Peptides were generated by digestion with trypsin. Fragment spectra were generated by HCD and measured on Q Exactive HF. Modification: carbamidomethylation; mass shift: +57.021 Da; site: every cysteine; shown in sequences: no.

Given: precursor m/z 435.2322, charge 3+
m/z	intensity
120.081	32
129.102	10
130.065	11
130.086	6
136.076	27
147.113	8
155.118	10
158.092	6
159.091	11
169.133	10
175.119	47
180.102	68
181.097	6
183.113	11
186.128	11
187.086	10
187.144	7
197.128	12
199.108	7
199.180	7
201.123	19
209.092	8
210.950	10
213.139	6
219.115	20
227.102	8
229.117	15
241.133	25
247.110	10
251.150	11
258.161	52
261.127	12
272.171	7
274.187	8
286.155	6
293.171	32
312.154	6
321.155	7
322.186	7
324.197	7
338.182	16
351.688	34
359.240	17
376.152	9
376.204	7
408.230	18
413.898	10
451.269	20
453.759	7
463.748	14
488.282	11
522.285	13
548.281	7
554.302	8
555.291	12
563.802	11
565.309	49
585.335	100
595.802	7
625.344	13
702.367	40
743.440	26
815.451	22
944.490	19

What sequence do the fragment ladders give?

The precursor ion at m/z 435.2322 carries charge 3+, so its neutral mass is 1302.675 Da.

y series, C-terminal residue first, counted from water plus a proton (19.018):
y1 175.119: +156.101 = R
y2 338.182: +163.063 = Y
y3 451.269: +113.087 = L/I
y4 565.309: +114.040 = N
y5 702.367: +137.058 = H
y6 815.451: +113.084 = L/I
y7 944.490: +129.039 = E
End of the y ladder to MH+: 359.19 = a stretch of undetermined residues

The steps fix [359.19]ELHNLYR, where a mass stands for residues that they leave open. Read L as L or I.

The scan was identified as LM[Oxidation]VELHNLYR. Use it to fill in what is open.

- LM[Oxidation]V: calculated 359.188, observed 359.19
The peptide's calculated mass is 1302.675 Da.

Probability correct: 0.99
Ion assignments:
ion	m/z
y4	565.309
y1	175.119
y5	702.367
y5^2	351.688
imm Y	136.076
y6	815.451
y3	451.269
y7	944.490
y6^2	408.230
y2	338.182
y7-18^2	463.748
y8^2	522.285
b2-64	197.128
b2	261.127
y9-64^2	563.802
p-64^3	413.898
int(M[Oxidation]VE)	376.152
y4-17	548.281
y2-17	321.155
y9^2	595.802
y1-17	158.092